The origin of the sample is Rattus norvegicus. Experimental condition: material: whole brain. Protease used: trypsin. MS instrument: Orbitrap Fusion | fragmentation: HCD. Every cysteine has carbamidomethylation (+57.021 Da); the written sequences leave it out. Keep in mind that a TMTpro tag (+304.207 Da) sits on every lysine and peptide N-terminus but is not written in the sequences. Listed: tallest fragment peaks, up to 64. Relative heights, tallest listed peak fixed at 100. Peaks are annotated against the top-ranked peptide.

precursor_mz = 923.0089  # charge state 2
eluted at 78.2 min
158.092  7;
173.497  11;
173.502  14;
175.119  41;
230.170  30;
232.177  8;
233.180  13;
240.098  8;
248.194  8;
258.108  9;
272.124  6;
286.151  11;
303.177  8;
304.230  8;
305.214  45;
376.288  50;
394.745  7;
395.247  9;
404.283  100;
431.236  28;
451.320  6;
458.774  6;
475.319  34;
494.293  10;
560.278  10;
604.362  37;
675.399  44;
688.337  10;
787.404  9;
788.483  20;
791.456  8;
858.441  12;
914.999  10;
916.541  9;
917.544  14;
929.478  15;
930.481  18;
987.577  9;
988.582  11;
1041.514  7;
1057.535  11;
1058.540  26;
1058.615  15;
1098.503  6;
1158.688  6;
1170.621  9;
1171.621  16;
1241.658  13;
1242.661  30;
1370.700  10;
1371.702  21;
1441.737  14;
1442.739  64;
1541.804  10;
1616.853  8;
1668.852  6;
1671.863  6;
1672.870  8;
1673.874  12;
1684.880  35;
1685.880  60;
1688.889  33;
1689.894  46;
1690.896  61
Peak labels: 175.119 (y1 +R), 303.177 (y2 +Q), 431.236 (y3 +Q), 560.278 (y4 +E), 688.337 (y5 +Q), 787.404 (y6 +V), 858.441 (y7 +A), 929.478 (y8 +A), 1057.535 (y9 +Q), 1170.621 (y10 +I), 1241.658 (y11 +A), 1370.700 (y12 +E), 1441.737 (y13 +A), 404.283 (b1 +V), 475.319 (b2 +A), 604.362 (b3 +E), 675.399 (b4 +A), 788.483 (b5 +I), 916.541 (b6 +Q), 987.577 (b7 +A), 1058.615 (b8 +A), 158.092 (y1-NH3), 286.151 (y2-NH3), 376.288 (a1), 240.098 (QE-H2O internal), 258.108 (QE internal), 272.124 (AEA internal), 305.214 (intact tag), 988.582 (b7 isotope)
Likeliest peptide: VAEAIQAAVQEQQR
Assignment confidence: confident, 99%
Theoretical neutral mass: 1844.0077 Da
Matched intensity: 49%
Measured neutral mass: 1844.003 Da
Stretches of unproven order: none